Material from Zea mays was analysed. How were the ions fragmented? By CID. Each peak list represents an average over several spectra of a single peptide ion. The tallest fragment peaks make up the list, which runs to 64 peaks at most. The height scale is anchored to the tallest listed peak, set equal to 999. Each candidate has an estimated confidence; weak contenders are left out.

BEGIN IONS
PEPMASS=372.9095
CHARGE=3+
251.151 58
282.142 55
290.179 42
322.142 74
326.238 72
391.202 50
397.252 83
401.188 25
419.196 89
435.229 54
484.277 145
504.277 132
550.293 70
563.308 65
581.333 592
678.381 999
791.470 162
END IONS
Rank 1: VLILPPSHLK, 99%
Modified residues: none
Theoretical neutral mass: 1115.7067 Da
Explained intensity: 88%
Order taken from the database: V1-I3, H8-K10
Peak annotations: {"251.151": "int HL", "282.142": "int PPS", "322.142": "int PSH", "326.238": "b3", "397.252": "y3", "419.196": "int PPSH", "435.229": "int PSHL", "484.277": "y4", "563.308": "y5-18", "581.333": "y5", "678.381": "y6", "791.470": "y7"}